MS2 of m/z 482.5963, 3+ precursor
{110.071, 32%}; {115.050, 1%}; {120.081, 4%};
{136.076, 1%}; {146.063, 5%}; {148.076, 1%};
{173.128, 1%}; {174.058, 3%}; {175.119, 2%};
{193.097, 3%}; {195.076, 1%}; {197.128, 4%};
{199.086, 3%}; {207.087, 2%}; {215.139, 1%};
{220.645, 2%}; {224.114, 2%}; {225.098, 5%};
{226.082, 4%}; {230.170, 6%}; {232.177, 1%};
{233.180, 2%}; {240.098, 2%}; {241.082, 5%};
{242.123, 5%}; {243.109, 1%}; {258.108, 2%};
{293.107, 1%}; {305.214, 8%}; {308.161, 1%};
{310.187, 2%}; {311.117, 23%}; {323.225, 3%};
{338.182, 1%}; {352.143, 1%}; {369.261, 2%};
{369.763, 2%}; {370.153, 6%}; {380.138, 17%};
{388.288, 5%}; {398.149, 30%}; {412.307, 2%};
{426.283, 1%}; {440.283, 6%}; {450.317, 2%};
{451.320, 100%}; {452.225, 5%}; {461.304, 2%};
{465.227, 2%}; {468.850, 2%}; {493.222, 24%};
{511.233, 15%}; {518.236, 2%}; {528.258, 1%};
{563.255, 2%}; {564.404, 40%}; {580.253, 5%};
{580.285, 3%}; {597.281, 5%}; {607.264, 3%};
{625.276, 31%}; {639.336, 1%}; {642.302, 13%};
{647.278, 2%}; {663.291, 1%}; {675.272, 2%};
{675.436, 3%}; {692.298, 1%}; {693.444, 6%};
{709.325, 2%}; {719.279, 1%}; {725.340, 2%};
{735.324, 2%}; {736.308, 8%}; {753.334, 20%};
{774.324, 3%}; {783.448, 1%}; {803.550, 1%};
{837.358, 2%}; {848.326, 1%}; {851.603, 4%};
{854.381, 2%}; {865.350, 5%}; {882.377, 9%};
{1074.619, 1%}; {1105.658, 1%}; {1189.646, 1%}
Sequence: (ac)-MHSLNQEIK(tmtpro)
Conf.: 0.99
PTMs: acetylation on the N-terminus and a TMTpro tag on K9
Formula: C56[13C]7H105N15[15N]2O19S
Calculated monoisotopic mass: 1444.7669 Da
Neutral mass: 1444.767 Da
Stretches of unproven order: none
Fragment matches:
110.07  H immonium
146.06  a1
174.06  b1
207.09  internal-HS-H2O
225.10  internal-HS
240.10  internal-QE-H2O
243.11  internal-NQ
258.11  internal-QE
293.11  b2-H2O
305.21  whole tag
311.12  b2
338.18  internal-HSL
370.15  a3
380.14  b3-H2O
398.15  b3
451.32  y1
452.23  internal-HSLN
493.22  b4-H2O
511.23  b4
564.40  y2
597.28  a5
607.26  b5-H2O
625.28  b5
675.44  y3-H2O
693.44  y3
725.34  a6
735.32  b6-H2O
736.31  b6-NH3
753.33  b6
854.38  a7
865.35  b7-NH3
882.38  b7

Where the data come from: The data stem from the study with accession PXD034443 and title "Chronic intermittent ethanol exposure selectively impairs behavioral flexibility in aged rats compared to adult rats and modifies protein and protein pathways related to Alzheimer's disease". Organism of origin: Rattus norvegicus. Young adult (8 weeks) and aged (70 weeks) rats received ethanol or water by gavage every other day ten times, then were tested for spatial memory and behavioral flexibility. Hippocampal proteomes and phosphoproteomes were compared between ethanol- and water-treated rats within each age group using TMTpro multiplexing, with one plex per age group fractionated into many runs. The sample: material: hippocampus; time: young adult (8 weeks old at start); tmt mix: ethanol gavage and water gavage rats; fraction: 18. Digestion of the proteins employed trypsin. MS used: Q Exactive HF.